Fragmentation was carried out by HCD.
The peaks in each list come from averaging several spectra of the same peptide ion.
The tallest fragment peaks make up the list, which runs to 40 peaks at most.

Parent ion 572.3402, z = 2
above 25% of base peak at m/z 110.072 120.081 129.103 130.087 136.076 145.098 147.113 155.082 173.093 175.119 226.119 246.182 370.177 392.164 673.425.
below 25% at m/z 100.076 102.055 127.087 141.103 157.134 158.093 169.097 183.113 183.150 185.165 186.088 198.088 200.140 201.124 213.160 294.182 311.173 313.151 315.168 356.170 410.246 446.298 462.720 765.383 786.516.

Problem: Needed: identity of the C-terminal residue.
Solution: It is lysine (K).

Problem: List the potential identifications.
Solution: ATANLGAVSLVK (0.99)

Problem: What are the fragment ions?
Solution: 129.103 y1-H2O | 130.087 y1-NH3 | 145.098 a2 | 147.113 y1 | 155.082 b2-H2O | 173.093 b2 | 226.119 b3-H2O | 246.182 y2 | 315.168 internal-GAVS | 446.298 y4 | 673.425 y7 | 786.516 y8

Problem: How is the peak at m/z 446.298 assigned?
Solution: The peak at m/z 446.298 belongs to y4, i.e. the last 4 residues (SLVK), charge 1+.

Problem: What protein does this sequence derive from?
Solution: Flagellin (fliC, P04949), residues 295 to 306.

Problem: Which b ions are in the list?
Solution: b2.

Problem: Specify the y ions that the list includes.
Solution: y1, y2, y4, y7 and y8.